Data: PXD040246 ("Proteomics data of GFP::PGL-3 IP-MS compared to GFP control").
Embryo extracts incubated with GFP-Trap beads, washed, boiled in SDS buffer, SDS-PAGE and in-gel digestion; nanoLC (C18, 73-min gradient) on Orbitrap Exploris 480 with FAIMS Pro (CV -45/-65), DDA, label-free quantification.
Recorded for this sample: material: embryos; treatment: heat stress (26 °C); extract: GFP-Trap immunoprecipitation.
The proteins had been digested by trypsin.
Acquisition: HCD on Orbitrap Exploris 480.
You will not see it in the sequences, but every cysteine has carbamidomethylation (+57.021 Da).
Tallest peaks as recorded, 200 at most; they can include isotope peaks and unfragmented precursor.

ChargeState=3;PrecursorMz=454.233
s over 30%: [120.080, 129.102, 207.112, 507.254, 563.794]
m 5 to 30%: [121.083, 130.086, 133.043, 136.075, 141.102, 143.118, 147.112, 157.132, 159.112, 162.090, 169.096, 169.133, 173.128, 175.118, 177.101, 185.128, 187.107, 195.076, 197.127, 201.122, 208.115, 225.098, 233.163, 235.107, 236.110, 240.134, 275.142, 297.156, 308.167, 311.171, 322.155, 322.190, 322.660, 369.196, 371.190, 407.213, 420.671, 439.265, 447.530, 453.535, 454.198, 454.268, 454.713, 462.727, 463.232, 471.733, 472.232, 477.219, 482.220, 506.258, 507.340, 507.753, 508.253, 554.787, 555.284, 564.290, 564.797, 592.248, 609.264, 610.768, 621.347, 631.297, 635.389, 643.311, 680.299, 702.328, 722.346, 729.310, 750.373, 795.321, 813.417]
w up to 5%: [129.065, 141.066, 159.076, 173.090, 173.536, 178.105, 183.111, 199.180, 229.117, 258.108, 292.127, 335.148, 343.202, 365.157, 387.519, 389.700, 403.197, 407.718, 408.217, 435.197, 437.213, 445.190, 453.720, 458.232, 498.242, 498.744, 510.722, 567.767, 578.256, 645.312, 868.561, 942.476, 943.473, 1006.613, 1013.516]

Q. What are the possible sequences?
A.
  SFLAEGLHHGHR | 0.99

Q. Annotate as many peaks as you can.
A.
mz,ion
120.080,Imm-F
121.083,Imm-F isotope
157.132,LA-CO internal
175.118,y1
185.128,LA internal
207.112,a2
208.115,a2 isotope
235.107,b2
236.110,b2 isotope
258.108,AEG internal
322.155,y5^2+
322.660,y5^2+ isotope
369.196,y3
371.190,LAEG internal
407.213,y7^2+
407.718,y7^2+ isotope
437.213,EGLH internal
462.727,y8-H2O^2+
463.232,y8-H2O^2+ isotope
471.733,y8^2+
472.232,y8^2+ isotope
498.242,y9-H2O^2+
498.744,y9-H2O^2+ isotope
506.258,y4
507.254,y9^2+
507.753,y9^2+ isotope
508.253,y9^2+ 2nd isotope
554.787,y10-H2O^2+
555.284,y10-H2O^2+ isotope
563.794,y10^2+
564.290,y10^2+ isotope
564.797,y10^2+ 2nd isotope
643.311,y5
813.417,y7
942.476,y8
943.473,y8 isotope
1013.516,y9

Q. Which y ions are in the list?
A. y1, y3, y4, y5, y7, y8, y9 and y10.

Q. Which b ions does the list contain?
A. b2.

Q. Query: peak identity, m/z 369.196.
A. At m/z 369.196 the ion is y3, which denotes the last 3 residues (GHR), charge 1+.

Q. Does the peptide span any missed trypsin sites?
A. Zero.